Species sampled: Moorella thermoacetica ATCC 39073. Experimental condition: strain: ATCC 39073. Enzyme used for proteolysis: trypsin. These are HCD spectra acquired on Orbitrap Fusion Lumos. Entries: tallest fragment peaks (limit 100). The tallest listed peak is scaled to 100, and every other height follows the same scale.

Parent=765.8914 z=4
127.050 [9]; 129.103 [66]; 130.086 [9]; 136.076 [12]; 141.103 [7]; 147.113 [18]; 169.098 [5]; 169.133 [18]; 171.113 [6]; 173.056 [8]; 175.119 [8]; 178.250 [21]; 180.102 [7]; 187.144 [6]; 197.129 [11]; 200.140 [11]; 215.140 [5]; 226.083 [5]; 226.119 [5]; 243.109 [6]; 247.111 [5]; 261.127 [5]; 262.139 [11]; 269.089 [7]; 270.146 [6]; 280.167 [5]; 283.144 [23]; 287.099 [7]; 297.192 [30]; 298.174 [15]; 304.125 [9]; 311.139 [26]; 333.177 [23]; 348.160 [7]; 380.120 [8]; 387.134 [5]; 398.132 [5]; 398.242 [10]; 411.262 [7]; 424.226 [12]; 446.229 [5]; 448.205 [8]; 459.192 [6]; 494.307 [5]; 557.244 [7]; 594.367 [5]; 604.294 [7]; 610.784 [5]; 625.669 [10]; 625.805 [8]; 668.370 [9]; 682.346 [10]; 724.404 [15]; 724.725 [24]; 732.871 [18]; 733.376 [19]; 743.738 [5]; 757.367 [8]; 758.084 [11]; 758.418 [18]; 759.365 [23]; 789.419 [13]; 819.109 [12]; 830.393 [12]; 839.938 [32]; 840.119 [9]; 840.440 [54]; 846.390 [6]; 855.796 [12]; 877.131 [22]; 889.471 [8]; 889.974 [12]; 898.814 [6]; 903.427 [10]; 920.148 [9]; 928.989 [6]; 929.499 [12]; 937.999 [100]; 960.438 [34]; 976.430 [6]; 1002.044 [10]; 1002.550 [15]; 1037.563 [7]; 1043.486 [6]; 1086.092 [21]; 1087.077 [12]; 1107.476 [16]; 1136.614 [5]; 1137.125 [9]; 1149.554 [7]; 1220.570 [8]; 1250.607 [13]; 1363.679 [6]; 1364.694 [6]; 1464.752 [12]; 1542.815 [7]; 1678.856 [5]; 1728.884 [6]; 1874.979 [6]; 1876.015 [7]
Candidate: GDNQQM(+15.99)VTPAKPVTLTLTYRPEGVDADK (prob. 99%)
Mods: oxidation on M6
Molecular formula: C131H214N36O46S
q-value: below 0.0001
Fragment assignments:
937.999: y17++
129.103: y1-H2O+
840.440: y15++ 13C
839.938: y15++
297.192: internal PAK
333.177: y3+
1086.092: y20++
733.376: y13++ 13C
732.871: y13++
758.418: y21+++ 13C
169.133: internal PV-CO
147.113: y1+
724.404: y20+++
1002.550: y18++ 13C
789.419: y14++
1250.607: y11+
136.076: imm(Y)
889.974: y16++ 13C
830.393: y8+
262.139: y2+
197.129: internal PV
758.084: y21+++
200.140: internal AK
625.669: y17+++
682.346: y12++
1002.044: y18++
398.242: internal TPAK
1137.125: y21++ 13C
668.370: y18+++
840.119: y23+++
130.086: y1-NH3+
448.205: y4+
173.056: b2+
889.471: y16++
625.805: y11++
269.089: b3-H2O+
604.294: y6+
141.103: internal PA-CO
1149.554: y10+
411.262: internal PVTL
287.099: b3+
1037.563: y19++
348.160: internal M(+15.99)VT
1364.694: b25++
928.989: y17-H2O++
1874.979: y17+
187.144: internal TL-CO
243.109: internal NQ
1363.679: y12+
270.146: internal TPA
1136.614: y21++
1678.856: y15+
215.140: internal TL
247.111: internal M(+15.99)V
169.098: internal PA
398.132: b4-NH3+
Apparently also in the isolation window: YFLM(+15.99)GGSPTDNNAK/2 at m/z 765.85, with b2+ 311.139, b3+ 424.226, y7+ 759.365, y10+ 960.438, y11+ 1107.476